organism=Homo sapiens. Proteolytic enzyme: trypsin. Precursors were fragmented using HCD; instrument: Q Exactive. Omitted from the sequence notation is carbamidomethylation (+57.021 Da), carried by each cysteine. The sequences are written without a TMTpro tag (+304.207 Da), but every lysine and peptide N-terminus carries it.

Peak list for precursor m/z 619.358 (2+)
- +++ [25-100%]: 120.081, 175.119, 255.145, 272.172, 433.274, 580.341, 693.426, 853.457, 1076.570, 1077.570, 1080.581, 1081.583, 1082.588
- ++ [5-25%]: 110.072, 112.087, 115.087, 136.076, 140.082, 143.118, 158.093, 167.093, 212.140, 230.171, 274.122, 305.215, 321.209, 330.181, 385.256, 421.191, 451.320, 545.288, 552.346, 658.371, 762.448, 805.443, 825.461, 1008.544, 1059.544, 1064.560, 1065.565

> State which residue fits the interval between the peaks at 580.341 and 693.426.
The residue mass of leucine or isoleucine (L/I) is 113.084, which matches the gap of 113.085.

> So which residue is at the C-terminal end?
It is arginine (R).

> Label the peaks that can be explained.
175.119: y1, 272.172: y2, 385.256: y3, 545.288: y4, 658.371: y5, 805.443: y6, 433.274: b1, 580.341: b2, 693.426: b3, 853.457: b4, 158.093: y1-NH3, 255.145: y2-NH3, 552.346: a2, 825.461: a4, 421.191: internal FLC, 112.087: immonium R-NH3, 120.081: immonium F, 305.215: cleaved tag

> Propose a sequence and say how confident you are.
QFLCIPR (high, 99%)

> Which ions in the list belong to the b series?
b1, b2, b3 and b4.

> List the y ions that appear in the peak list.
y1, y2, y3, y4, y5 and y6.